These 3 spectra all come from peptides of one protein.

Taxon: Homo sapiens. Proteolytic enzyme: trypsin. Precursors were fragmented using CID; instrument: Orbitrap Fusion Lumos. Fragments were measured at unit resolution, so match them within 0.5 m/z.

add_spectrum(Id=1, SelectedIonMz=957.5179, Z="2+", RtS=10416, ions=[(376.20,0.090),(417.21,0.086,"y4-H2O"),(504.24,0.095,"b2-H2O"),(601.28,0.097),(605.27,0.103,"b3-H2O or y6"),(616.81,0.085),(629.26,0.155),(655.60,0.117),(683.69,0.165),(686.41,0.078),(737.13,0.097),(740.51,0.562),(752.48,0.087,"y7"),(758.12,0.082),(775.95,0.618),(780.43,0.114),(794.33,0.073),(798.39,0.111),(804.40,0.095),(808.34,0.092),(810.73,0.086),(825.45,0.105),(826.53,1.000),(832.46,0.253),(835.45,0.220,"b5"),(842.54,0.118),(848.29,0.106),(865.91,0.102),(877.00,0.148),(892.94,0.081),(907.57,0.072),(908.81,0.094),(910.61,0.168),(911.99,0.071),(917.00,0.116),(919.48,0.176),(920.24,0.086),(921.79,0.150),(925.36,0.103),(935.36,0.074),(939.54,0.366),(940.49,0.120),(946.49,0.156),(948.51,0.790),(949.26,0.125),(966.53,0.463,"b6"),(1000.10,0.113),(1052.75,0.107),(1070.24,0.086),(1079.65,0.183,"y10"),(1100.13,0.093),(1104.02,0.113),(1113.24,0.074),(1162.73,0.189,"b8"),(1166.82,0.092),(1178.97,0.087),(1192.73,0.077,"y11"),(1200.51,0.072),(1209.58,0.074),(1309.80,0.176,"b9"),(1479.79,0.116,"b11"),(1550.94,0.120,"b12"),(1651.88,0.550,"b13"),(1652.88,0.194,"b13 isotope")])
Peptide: (tmt)-YETVIMPVFGIATPF
Assignment confidence: very high
Could also be: none close

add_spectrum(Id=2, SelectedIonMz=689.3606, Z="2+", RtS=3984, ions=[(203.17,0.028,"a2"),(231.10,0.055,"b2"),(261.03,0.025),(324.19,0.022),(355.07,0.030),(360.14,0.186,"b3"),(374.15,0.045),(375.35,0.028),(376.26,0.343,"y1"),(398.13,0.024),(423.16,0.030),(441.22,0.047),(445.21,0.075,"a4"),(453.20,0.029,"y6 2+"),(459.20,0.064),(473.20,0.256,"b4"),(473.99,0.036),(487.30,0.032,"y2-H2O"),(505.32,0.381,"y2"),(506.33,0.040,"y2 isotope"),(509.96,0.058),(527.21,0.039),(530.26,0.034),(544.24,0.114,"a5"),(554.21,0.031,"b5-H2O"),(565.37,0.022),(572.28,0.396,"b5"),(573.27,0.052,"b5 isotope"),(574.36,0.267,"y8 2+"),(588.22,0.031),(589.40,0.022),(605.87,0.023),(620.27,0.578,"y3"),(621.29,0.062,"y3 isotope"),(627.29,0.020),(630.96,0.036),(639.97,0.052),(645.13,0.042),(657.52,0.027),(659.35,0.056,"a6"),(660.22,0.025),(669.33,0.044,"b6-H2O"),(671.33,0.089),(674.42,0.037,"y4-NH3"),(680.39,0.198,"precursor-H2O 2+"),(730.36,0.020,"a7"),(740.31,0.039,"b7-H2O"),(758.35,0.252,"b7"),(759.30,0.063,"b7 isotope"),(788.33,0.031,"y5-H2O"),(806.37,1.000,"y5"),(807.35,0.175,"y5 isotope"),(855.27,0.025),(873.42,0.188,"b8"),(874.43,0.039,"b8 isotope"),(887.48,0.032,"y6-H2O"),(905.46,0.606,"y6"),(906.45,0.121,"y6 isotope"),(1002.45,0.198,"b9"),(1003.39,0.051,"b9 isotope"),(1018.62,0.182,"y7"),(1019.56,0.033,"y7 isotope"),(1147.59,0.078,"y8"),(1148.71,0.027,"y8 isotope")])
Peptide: VMEIVDADEK(tmt)
Assignment confidence: very high
Could also be: none close

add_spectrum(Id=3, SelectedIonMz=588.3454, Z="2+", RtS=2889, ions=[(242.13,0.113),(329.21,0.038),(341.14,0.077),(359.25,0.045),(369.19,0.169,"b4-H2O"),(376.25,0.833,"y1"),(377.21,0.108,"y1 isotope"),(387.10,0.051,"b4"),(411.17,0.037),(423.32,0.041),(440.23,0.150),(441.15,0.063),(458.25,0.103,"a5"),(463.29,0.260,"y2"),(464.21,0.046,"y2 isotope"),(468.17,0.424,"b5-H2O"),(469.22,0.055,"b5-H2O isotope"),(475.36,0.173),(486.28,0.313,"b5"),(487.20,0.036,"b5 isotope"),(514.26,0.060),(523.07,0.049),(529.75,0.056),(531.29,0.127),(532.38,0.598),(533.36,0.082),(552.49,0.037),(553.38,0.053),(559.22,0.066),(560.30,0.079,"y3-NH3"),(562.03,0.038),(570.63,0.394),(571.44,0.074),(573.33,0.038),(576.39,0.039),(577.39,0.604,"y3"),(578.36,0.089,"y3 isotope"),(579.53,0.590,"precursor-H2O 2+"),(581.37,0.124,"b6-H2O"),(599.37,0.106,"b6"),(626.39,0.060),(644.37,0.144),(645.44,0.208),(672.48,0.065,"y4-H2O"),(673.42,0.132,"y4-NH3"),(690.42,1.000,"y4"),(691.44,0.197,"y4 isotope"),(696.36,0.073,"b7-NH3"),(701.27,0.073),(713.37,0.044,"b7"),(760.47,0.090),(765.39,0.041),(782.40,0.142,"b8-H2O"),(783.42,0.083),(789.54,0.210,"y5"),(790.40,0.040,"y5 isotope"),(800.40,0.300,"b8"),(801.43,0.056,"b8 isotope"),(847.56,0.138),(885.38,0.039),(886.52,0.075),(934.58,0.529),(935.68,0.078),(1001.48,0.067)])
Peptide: EGSLVINSK(tmt)
Assignment confidence: very high
Could also be: none close

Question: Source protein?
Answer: FACT complex subunit SPT16 (SUPT16H, Q9Y5B9).

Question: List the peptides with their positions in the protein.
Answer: VMEIVDADEK (202-211), EGSLVINSK (358-366), YETVIMPVFGIATPF (535-549).

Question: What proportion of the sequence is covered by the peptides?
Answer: Residues covered: 34; residues in the protein: 1047; coverage: 3%.